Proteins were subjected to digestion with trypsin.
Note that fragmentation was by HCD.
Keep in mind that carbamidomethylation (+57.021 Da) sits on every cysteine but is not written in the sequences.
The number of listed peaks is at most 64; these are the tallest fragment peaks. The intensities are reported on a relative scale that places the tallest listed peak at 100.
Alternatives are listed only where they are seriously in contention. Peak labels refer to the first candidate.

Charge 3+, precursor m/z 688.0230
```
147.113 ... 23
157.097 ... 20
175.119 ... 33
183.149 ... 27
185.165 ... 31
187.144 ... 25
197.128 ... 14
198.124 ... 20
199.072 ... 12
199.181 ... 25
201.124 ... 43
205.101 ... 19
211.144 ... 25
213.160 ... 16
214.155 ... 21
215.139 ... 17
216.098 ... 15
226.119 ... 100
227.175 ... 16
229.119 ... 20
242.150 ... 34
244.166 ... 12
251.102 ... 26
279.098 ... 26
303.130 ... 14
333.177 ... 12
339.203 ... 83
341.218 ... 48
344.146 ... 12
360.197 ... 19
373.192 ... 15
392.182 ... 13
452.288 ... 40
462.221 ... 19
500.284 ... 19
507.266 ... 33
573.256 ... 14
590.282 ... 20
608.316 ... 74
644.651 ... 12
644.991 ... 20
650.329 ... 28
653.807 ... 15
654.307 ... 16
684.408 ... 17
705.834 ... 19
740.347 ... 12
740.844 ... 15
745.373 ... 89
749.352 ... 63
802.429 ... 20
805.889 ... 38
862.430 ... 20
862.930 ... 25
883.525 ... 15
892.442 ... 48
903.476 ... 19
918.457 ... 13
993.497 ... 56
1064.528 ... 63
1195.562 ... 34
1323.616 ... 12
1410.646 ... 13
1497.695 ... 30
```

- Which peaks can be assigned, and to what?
  y1 at 175.119, y3 at 360.197, y4 at 507.266, y5 at 608.316, y6 at 745.373, y6^2 at 373.192, y7 at 892.442, y8 at 993.497, y9 at 1064.528, y10 at 1195.562, y11 at 1323.616, y12 at 1410.646, y12^2 at 705.834, y13 at 1497.695, y13^2 at 749.352, y14^2 at 805.889, y15^2 at 862.430, y17^3 at 650.329, b2 at 211.144, b3 at 339.203, b4 at 452.288, y11-NH3^2 at 653.807, y13-H2O^2 at 740.347, y13-NH3^2 at 740.844, a2 at 183.149, int. PQ-CO at 198.124, int. LI-CO at 199.181, int. IS at 201.124, int. QL-CO at 214.155, int. SQ at 216.098, int. PQ at 226.119, int. LI at 227.175, int. QL at 242.150, int. SSQ at 303.130, y11-NH3^2 M+1 at 654.307, y15^2 M+1 at 862.930

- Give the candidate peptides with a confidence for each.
  LPQLISSQMATFHTFNAR
Certainty: 99%
Alternatives: nothing close